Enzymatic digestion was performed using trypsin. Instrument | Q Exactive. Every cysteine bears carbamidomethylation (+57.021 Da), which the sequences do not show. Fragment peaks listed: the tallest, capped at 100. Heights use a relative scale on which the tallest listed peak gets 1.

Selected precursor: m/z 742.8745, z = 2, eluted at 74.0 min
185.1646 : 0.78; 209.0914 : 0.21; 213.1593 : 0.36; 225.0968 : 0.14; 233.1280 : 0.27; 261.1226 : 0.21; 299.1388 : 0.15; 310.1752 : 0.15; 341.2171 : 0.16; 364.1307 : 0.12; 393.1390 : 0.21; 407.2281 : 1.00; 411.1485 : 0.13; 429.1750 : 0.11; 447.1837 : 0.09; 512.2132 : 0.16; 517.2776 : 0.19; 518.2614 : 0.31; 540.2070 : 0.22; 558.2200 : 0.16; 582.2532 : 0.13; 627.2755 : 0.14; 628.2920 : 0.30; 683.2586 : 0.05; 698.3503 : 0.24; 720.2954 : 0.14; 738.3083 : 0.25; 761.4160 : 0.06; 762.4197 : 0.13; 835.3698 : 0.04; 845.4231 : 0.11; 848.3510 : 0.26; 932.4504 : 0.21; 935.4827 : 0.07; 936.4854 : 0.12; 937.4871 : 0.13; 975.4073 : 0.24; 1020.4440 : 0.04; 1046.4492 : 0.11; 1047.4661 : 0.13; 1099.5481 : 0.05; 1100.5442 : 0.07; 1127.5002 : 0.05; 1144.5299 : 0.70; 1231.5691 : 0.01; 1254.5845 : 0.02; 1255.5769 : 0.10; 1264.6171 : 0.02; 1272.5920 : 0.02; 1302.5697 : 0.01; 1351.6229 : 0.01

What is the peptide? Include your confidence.
* LVQPDSFYQPYK 99%

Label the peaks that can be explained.
185.1646 a2+
213.1593 b2+
233.1280 int PY-CO
261.1226 int PY
310.1752 y2+
341.2171 b3+
407.2281 y3+
447.1837 int PDSF
517.2776 y4-H2O+
518.2614 y4-NH3+
698.3503 y5+
738.3083 int PDSFYQ
845.4231 y6+
932.4504 y7+
1127.5002 y9-NH3+
1144.5299 y9+
1254.5845 y10-H2O+
1272.5920 y10+

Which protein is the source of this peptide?
Fibrinogen beta chain (LOC106578170, A0A1S3NAJ7), residues 252 to 263 (shared; other genes: 1).